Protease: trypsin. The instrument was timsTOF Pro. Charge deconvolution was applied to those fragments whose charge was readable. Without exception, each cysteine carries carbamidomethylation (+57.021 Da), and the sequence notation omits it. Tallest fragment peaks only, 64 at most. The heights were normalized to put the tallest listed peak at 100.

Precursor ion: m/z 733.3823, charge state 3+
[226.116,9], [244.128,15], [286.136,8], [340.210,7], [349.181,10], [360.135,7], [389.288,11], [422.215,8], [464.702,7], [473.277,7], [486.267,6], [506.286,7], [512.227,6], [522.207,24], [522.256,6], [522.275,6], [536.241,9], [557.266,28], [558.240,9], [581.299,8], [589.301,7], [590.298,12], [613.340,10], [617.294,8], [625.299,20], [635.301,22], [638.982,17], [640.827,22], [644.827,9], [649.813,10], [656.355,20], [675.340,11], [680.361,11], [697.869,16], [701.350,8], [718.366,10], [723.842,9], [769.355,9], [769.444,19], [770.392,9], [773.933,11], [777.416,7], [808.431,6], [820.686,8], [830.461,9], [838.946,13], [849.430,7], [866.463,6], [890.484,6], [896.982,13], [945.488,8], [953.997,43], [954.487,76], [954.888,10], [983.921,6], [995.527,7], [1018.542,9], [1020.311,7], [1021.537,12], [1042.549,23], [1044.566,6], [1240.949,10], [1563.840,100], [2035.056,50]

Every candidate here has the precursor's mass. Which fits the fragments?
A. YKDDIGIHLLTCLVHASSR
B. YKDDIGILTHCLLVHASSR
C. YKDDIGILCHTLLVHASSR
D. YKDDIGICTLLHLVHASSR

Best fit: B
b and y ions matched in the spectrum: 7 for A, 10 for B, 8 for C and 8 for D.

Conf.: near certain
Fragment annotation: 349.181 y3, 656.355 y6, 769.444 y7, 1042.549 y9, 590.298 y10++, 640.827 y11++, 1563.840 y14, 953.997 y17++, 2035.056 y18, 635.301 b5, 581.299 y10-H2O++, 830.461 y15-NH3++, 945.488 y17-NH3++, 617.294 b5-H2O, 649.813 b11-H2O++, 244.128 int(KD), 512.227 int(LTHC)